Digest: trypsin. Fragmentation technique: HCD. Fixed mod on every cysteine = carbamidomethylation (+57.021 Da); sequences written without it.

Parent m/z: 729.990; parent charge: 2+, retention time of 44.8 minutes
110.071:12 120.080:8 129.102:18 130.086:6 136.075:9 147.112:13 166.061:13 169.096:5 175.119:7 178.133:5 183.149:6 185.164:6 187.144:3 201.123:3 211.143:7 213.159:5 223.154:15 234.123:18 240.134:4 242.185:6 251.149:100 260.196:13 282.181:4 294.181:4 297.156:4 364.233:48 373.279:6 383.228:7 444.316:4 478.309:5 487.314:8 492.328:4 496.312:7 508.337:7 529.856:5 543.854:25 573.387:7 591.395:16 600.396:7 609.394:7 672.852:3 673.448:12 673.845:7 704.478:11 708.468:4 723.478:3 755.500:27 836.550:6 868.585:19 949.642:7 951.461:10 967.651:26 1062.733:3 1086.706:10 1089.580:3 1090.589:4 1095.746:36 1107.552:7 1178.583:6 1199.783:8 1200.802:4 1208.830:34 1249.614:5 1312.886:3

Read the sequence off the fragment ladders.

The precursor, m/z 729.990 with charge state 2+, has neutral mass 1457.965 Da.

y series, C-terminal residue first, counted from water plus a proton (19.018):
y1 147.112: +128.094 = K
y2 260.196: +113.084 = L/I
y3 373.279: +113.083 = L/I
y4 444.316: +71.037 = A
y(n) 755.500: +311.184 = an open gap
y(n) 868.585: +113.085 = L/I
y(n) 967.651: +99.066 = V
y(n) 1095.746: +128.095 = K
y(n) 1208.830: +113.084 = L/I
Remaining mass between the last y ion and MH+: 250.14 = possibly H + L/I (order not shown)

For the b series, read from the N-terminus and start from a proton (1.007):
b2 251.149: +250.142 = possibly H + L/I (order not shown)
b3 364.233: +113.084 = L/I
b4 492.328: +128.095 = K
b5 591.395: +99.067 = V
b6 704.478: +113.083 = L/I
b(n) 1086.706: +382.228 = an open gap
b(n) 1199.783: +113.077 = L/I
Final b -> MH+ less water: 241.18 = possibly K + L/I (order not shown)

Reading, N- to C-terminus: [250.142]LKVL[311.184]ALLK (unresolved stretches are given as masses). Any L could be I.

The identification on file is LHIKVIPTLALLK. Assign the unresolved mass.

The gap of 250.142 is LH, calculated 250.143.
The gap of 311.184 is PTL, calculated 311.185.
Its calculated mass is 1457.970 Da, and the precursor gives 1457.965.

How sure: very strong, 99%
Fragment annotation:
imm(H) 110.071
y(1)-H2O 129.102
y(1)-NH3 130.086
y(1) 147.112
int IP-CO 183.149
int VI-CO 185.164
int IP 211.143
int VI 213.159
a(2) 223.154
y(2)-H2O 242.185
b(2) 251.149
y(2) 260.196
b(3) 364.233
y(3) 373.279
int PTLA 383.228
y(4) 444.316
int HIKV 478.309
b(4) 492.328
int PTLAL 496.312
b(9) 2+ 508.337
b(10) 2+ 543.854
b(5)-H2O 573.387
b(5) 591.395
b(11) 2+ 600.396
int PTLALL 609.394
y(12) 2+ 673.448
b(6) 704.478
y(7) 755.500
y(8) 868.585
y(9)-H2O 949.642
y(9) 967.651
b(10) 1086.706
y(10) 1095.746
b(11) 1199.783
y(11) 1208.830